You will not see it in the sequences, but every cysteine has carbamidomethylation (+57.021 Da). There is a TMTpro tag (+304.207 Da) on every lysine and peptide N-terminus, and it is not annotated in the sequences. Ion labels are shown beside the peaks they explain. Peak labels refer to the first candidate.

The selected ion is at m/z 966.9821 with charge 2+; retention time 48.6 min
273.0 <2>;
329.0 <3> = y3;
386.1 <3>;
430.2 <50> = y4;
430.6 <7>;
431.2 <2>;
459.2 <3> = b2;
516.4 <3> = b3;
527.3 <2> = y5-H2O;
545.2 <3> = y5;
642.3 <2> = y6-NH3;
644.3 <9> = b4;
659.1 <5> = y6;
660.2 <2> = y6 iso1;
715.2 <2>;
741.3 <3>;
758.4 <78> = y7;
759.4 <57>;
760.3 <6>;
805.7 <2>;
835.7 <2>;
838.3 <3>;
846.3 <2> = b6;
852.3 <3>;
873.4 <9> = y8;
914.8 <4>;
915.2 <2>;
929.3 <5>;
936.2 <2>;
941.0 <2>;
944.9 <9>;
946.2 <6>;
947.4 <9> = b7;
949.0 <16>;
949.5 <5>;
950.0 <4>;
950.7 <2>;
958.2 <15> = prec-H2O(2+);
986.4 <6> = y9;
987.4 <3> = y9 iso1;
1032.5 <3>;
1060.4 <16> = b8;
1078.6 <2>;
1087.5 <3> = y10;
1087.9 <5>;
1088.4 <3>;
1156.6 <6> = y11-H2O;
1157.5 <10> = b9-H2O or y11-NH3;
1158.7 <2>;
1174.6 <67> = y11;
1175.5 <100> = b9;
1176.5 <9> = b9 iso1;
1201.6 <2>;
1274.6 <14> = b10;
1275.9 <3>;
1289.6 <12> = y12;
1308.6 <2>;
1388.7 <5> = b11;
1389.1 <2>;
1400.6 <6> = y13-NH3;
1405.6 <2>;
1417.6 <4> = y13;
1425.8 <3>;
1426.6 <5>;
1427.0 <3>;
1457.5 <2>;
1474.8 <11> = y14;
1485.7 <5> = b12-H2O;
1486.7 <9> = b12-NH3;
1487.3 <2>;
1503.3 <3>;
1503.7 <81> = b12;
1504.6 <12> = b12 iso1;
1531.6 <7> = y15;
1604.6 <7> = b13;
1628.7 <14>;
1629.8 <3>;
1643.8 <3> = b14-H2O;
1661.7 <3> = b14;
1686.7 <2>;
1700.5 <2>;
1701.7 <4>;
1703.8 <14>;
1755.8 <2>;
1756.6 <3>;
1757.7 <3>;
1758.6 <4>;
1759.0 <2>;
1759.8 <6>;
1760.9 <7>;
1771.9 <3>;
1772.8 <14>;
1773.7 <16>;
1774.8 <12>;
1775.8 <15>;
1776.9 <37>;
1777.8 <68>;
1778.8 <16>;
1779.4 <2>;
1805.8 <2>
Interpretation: PGGQDSTLDVNDTGPR (confident)
Mods: only the fixed ones; Chemical formula: C73[13C]7H130N22[15N]2O31; Monoisotopic mass: 1931.9509 Da; Error: -0.7 ppm; Intensity explained: 57%; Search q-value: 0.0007; Source protein: N-acetylmuramoyl-L-alanine amidase (KY5_7686c, A0A291QMJ0); Location: 505-520; Protein's organism: Streptomyces formicae; Precursor neutral mass: 1931.950 Da; Order not shown by the fragments: P15-R16

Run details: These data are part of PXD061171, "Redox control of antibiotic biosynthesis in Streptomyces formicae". The sample derives from Streptomyces formicae. The sample: material: whole-cell biomass; medium: SFM agar; time: 5 days growth. The sample was digested using trypsin. Instrument = Orbitrap Eclipse; fragmentation = CID. Fragment m/z values are accurate only to about 0.5.